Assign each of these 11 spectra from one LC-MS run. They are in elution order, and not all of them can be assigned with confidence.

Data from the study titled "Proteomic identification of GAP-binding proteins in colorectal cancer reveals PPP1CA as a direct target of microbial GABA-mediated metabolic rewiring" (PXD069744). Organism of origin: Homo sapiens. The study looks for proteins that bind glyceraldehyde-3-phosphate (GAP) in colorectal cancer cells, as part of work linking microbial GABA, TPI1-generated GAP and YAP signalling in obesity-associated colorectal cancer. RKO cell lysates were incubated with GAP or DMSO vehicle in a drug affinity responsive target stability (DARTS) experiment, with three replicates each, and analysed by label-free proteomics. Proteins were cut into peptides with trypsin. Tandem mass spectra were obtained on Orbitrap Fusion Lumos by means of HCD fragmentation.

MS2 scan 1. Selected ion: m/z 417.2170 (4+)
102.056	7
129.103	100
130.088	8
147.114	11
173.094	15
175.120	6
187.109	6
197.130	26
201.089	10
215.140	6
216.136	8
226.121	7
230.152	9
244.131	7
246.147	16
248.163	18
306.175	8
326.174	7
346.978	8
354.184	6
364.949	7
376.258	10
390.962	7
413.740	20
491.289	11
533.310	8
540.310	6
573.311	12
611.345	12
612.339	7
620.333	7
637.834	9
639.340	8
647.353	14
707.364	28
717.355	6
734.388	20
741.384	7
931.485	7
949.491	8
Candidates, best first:
* SKAELM[Carbamidomethyl]EISEDKTK - tentative, 60%
* SKAE[Carbamidomethyl]LMEISEDKTK - doubtful, 10%
Ion assignments under the best match:
imm. E	102.056
y1-H2O	129.103
y1-NH3	130.088
y1	147.114
b2	216.136
y2-H2O	230.152
y4^2	246.147
y2	248.163
y6^2	354.184
y3	376.258
y4	491.289
y5	620.333
y6	707.364
y8-H2O	931.485
y8	949.491

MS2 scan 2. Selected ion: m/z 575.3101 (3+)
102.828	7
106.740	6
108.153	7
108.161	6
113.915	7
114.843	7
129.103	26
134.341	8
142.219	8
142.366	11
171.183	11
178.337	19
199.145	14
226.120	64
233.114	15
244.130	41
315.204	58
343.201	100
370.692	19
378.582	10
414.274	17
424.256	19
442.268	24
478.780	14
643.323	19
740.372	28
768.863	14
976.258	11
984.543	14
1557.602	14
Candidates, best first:
* AKIQ[Deamidated]DKEGIPPDQQR - leaning, 70%
Ion assignments:
b6^2	343.201
y6^2	370.692
a4	414.274
b4-H2O	424.256
b4	442.268
y5	643.323
y6	740.372
b9	984.543

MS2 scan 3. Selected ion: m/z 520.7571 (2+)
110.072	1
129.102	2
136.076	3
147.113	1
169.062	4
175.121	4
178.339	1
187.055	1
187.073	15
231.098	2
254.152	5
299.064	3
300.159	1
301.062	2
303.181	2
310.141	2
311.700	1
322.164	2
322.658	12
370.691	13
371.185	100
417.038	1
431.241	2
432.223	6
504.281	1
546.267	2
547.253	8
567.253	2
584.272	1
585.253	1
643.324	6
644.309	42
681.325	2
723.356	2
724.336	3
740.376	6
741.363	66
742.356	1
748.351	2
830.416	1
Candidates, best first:
* EGIPPDQ[Deamidated]QR - fairly confident, 90%
* EGIPPDQQ[Deamidated]R - doubtful, 5%
Ion assignments under the best match:
b2-H2O	169.062
y1	175.121
b2	187.073
b3	300.159
y2	303.181
int PPD	310.141
y5^2	322.658
y6^2	371.185
y3	432.223
y4	547.253
y5	644.309
y6-H2O	723.356
y6-NH3	724.336
y6	741.363

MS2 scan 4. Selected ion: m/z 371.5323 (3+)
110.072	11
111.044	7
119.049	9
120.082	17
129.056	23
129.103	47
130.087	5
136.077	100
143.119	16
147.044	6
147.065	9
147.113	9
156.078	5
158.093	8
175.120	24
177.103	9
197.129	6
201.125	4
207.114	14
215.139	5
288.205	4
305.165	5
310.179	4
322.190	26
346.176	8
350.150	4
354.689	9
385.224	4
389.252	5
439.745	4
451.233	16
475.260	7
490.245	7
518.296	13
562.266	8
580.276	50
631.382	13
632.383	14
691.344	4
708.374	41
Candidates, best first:
* YAGLKEEFR - confident, 99%
Protein's organism: Homo sapiens
Ion assignments:
imm. F	120.082
imm. Y	136.077
y1-NH3	158.093
y1	175.120
a2	207.114
y2-NH3	305.165
y2	322.190
y5-NH3^2	346.176
y5^2	354.689
y7^2	439.745
y3	451.233
y8^2	475.260
y4-H2O	562.266
y4	580.276
y5-NH3	691.344
y5	708.374

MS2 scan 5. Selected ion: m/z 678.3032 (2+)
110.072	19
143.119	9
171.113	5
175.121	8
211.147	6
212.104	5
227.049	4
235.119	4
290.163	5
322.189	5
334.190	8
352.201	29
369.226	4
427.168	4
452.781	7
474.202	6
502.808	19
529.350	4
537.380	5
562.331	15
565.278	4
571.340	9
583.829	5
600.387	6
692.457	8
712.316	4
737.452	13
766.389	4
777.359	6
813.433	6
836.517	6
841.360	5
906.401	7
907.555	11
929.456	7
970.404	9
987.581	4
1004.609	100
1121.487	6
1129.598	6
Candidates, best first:
* GISQEQ[Deamidated]M[Oxidation]NEFR - fairly confident, 85%
Protein's organism: Homo sapiens
Ion assignments:
a2	143.119
b2	171.113
y1	175.121
y2	322.189
y4	565.278
y5	712.316
y6-CH4SO	777.359
y6	841.360
y7-CH4SO	906.401
y7	970.404

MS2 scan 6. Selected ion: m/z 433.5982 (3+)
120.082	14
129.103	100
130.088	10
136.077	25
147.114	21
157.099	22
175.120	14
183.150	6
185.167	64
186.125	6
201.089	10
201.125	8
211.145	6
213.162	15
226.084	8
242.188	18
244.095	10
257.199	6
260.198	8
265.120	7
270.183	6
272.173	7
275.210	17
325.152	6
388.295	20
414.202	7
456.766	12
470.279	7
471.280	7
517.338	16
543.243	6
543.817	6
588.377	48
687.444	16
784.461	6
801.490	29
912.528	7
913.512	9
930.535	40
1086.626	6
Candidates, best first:
* IVGVENVAELKK - confident, 99%
Protein's organism: Homo sapiens
Ion assignments:
y1-H2O	129.103
y1-NH3	130.088
y1	147.114
int VG	157.099
a2	185.167
int AE	201.089
b2	213.162
int EN-H2O	226.084
a3	242.188
int EN	244.095
y2-H2O	257.199
b3	270.183
y2	275.210
y3	388.295
int ENVA	414.202
y8-H2O^2	456.766
y4	517.338
y10^2	543.817
y5	588.377
y6	687.444
y7-NH3	784.461
y7	801.490
y8-H2O	912.528
y8-NH3	913.512
y8	930.535
y10	1086.626

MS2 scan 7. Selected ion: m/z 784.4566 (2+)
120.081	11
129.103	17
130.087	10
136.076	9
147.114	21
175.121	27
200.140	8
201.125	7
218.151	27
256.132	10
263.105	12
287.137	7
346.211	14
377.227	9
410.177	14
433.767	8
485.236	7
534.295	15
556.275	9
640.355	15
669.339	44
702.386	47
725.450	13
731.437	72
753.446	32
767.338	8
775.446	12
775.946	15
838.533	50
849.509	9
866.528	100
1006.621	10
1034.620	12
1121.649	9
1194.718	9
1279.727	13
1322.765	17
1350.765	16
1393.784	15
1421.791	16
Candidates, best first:
* RGALQNIIPASTGAAK - confident, 99%
Protein's organism: Homo sapiens
Ion assignments:
y1-H2O	129.103
y1-NH3	130.087
y1	147.114
y2-H2O	200.140
y2-NH3	201.125
y2	218.151
int PAS	256.132
y4	346.211
b8^2	433.767
int PASTGA	485.236
y6	534.295
b6	640.355
y8	702.386
a7	725.450
b7	753.446
parent-H2O^2	775.446
parent-NH3^2	775.946
a8	838.533
b8-NH3	849.509
b8	866.528
a10	1006.621
b10	1034.620
b11	1121.649
b13	1279.727
a14	1322.765
b14	1350.765
y15-H2O	1393.784
b15	1421.791

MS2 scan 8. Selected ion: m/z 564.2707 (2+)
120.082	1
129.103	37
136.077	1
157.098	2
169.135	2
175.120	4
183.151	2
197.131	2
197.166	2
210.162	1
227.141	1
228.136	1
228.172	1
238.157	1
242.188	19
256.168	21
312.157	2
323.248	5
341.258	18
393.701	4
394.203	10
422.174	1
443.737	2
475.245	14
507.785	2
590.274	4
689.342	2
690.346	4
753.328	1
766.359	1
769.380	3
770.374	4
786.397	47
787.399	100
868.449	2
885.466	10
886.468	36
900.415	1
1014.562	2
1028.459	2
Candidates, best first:
* VGAFTMVC[Carbamidomethyl]KD - leaning, 70%
Ion assignments:
imm. F	120.082
a2	129.103
b2	157.098
b3	228.136
y3	422.174
y6	753.328
y9	1028.459

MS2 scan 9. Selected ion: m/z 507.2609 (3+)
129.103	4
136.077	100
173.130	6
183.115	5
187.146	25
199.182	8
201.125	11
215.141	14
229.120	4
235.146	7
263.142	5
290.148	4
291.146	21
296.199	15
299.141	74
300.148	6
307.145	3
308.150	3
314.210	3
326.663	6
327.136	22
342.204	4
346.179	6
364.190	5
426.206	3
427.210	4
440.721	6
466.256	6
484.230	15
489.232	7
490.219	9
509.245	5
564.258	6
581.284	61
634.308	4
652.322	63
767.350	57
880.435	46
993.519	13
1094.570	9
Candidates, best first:
* YYVTIIDAPGHRD - confident, 99%
Ion assignments:
imm. Y	136.077
int VT-CO	173.130
int VT-H2O	183.115
int TI-CO	187.146
int VT	201.125
int TI	215.141
int ID	229.120
int YV-CO	235.146
int YV	263.142
y2	290.148
y5^2	291.146
int VTI-H2O	296.199
a2	299.141
int VTI	314.210
y6^2	326.663
b2	327.136
int IID	342.204
int YVT-H2O	346.179
int YVT	364.190
b3	426.206
y3	427.210
y8^2	440.721
y4	484.230
b4-H2O	509.245
y5-NH3	564.258
y5	581.284
y6-H2O	634.308
y6	652.322
y7	767.350
y8	880.435
y9	993.519
y10	1094.570

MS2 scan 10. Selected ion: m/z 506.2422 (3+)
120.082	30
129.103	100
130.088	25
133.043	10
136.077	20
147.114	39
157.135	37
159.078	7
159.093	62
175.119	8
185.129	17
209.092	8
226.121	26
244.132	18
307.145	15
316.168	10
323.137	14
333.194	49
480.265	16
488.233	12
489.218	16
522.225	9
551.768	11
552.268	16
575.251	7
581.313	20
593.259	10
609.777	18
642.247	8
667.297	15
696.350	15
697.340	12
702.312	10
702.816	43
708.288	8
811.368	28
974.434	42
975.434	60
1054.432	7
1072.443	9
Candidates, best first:
* IADDKYN[Deamidated]DTFWK - confident, 99%
Protein's organism: Homo sapiens
Ion assignments:
imm. F	120.082
y1-H2O	129.103
y1-NH3	130.088
imm. Y	136.077
y1	147.114
a2	157.135
imm. W	159.093
b2	185.129
int DK	244.132
y2-NH3	316.168
y2	333.194
y3	480.265
int DDKY	522.225
y8^2	551.768
y4	581.313
y11^2	702.312
y6	811.368
y7	974.434

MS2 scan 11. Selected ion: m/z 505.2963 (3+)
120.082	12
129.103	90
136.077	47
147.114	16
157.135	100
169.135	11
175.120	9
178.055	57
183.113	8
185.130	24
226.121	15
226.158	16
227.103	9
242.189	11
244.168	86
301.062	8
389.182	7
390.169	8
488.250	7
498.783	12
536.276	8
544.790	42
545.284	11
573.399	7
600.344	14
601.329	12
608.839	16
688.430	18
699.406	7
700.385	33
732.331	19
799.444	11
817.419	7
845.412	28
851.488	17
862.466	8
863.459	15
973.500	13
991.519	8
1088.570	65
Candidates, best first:
* AIIKPQYVDQ[Deamidated]IPK - leaning, 75%
* AIIKPQ[Deamidated]YVDQIPK - doubtful, 15%
Protein's organism: Homo sapiens
Ion assignments under the best match:
y1-H2O	129.103
imm. Y	136.077
y1	147.114
a2	157.135
b2	185.130
int PQ	226.121
y2-H2O	226.158
int IK	242.189
y2	244.168
int PQY	389.182
y9-NH3^2	536.276
y9^2	544.790
y5	601.329
y10^2	608.839
int PQYVDQ[Deamidated]	732.331
y7	863.459
y8-H2O	973.500
y8	991.519
y9	1088.570